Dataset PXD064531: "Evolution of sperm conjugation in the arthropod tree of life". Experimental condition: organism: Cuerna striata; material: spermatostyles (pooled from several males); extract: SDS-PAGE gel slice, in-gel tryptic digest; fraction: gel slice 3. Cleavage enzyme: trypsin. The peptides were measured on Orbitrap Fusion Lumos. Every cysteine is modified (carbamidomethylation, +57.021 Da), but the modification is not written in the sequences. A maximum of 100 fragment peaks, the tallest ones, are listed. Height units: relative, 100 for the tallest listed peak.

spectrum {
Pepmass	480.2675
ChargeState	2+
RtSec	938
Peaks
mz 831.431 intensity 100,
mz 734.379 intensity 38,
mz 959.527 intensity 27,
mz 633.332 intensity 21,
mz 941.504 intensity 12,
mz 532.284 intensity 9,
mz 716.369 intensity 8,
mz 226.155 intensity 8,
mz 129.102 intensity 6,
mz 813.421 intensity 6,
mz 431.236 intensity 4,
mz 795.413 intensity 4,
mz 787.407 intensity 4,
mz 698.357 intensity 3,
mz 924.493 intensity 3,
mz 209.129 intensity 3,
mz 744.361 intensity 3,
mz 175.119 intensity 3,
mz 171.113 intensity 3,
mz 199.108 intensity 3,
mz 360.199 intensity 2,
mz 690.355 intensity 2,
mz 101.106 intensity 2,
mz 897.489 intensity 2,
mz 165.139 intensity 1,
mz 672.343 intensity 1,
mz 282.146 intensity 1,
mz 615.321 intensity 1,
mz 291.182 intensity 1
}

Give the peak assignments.
101.106 a1, 171.113 internal PT-CO, 175.119 y1, 199.108 internal PT, 209.129 b2-NH3, 226.155 b2, 360.199 y3, 431.236 y4, 532.284 y5, 615.321 y6-H2O, 633.332 y6, 716.369 y7-H2O, 734.379 y7, 813.421 y8-H2O, 831.431 y8, 959.527 precursor

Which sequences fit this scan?
KPTTTAGQR
Confidence: 0.99
Competing matches: n/a

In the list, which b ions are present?
b2.

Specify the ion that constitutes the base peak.
You are looking at y8 at m/z 831.431, which corresponds to the last 8 residues (PTTTAGQR), charge 1+.

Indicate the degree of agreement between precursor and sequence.
With a calculated m/z of 480.2671, the error comes to +0.9 ppm.

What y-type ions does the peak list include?
y1, y3, y4, y5, y6, y7 and y8.